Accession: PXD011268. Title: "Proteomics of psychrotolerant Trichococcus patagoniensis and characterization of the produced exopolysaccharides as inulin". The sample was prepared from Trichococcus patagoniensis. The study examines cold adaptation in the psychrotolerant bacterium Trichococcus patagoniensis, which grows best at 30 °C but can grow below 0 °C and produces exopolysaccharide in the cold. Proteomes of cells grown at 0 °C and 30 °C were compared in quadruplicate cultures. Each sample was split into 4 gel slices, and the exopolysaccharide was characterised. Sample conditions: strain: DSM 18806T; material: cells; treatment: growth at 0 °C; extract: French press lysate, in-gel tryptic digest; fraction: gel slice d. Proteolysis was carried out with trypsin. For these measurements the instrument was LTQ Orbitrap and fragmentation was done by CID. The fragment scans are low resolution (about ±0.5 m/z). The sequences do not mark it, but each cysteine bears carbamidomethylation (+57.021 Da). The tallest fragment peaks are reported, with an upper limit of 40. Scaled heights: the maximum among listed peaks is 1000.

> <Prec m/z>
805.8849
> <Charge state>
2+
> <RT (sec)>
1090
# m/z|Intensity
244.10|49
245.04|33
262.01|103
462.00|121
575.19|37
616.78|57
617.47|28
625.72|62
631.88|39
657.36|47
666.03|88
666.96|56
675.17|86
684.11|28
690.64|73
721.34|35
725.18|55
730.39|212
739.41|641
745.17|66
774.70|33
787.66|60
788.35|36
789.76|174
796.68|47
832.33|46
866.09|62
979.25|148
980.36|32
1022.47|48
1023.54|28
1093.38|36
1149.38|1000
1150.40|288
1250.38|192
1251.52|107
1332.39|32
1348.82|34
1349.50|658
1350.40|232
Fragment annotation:
y_2	262.01
y_4	462.00
y_5	575.19
y_8	866.09
y_9	1022.47
y_10	1093.38
y_13^2	690.64
b_7	745.17
b_8	832.33
b_9	979.25
b_11	1149.38
b_12	1250.38
b_13	1349.50
b_13^2	675.17
b_14^2	739.41
y_2-H2O	244.10
b_13-NH3	1332.39
b_14-H2O^2	730.39
p-H2O^2	796.68
b_9 iso1	980.36
y_9 iso1	1023.54
b_11 iso1	1150.40
b_13 iso1	1350.40
Match: MVEGTARSM[+15.9949]GITVQD 0.99
Modified residues: oxidation on M9
Error: +7.0 ppm
Share of listed intensity explained: 81%
Protein match: Large ribosomal subunit protein uL11 (rplK, A0A2T5IJA7)
Residues: 127-141
Protein's organism: Trichococcus patagoniensis
Measured neutral mass: 1609.755 Da